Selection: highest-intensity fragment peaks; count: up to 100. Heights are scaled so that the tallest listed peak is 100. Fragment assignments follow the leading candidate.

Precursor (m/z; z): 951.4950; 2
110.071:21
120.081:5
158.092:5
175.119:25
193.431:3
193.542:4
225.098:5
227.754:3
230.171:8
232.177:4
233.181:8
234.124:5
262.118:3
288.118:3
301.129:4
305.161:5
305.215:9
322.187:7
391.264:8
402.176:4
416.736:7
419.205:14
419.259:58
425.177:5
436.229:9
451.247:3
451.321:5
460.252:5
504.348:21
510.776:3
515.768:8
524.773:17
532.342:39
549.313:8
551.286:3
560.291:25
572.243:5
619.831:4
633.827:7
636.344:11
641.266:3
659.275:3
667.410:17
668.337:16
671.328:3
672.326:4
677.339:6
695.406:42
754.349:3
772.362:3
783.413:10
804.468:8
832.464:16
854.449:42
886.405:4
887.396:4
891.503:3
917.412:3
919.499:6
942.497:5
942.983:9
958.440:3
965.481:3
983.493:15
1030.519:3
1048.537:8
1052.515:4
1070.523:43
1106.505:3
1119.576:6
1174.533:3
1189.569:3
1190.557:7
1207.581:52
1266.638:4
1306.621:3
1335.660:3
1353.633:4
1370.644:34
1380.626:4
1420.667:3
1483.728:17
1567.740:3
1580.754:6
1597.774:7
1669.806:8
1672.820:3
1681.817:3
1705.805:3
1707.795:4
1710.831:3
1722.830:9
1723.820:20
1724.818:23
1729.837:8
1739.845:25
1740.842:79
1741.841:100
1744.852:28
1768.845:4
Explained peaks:
175.119 → y1
322.187 → y2
436.229 → y3
549.313 → y4
636.344 → y5
783.413 → y6
854.449 → y7
983.493 → y8
1070.523 → y9
1207.581 → y10
1370.644 → y11
1483.728 → y12
419.259 → b1
532.342 → b2
695.406 → b3
832.464 → b4
919.499 → b5
1048.537 → b6
524.773 → b6++
1119.576 → b7
560.291 → b7++
1266.638 → b8
633.827 → b8++
677.339 → b9++
158.092 → y1-NH3
305.161 → y2-NH3
419.205 → y3-NH3
965.481 → y8-H2O
1052.515 → y9-H2O
1189.569 → y10-H2O
1190.557 → y10-NH3
1353.633 → y11-NH3
1030.519 → b6-H2O
515.768 → b6-H2O++
551.286 → b7-H2O++
1335.660 → b9-H2O
668.337 → b9-H2O++
1710.831 → b12-NH3
391.264 → a1
504.348 → a2
667.410 → a3
804.468 → a4
891.503 → a5
942.497 → precursor-H2O++
942.983 → precursor-NH3++
225.098 → internal HS
234.124 → internal NF-CO
262.118 → internal NF
288.118 → internal SEA
301.129 → internal YH
425.177 → internal HSEA
110.071 → H immonium
120.081 → F immonium
305.215 → intact tag
Peptide: (tmtpro)-NLYHSEAFSINFR (99%)
Mods: a TMTpro tag on the N-terminus
Elemental formula: C81[13C]7H129N21[15N]2O24
Precursor error: -0.1 ppm
Bonds covered: 12 of 12
Taxon: Bos taurus
Precursor neutral mass: 1900.975 Da
Order not shown by the fragments: none

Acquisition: Source species: Homo sapiens. Sample conditions: material: cells. Protease: trypsin. Ions fragmented via HCD.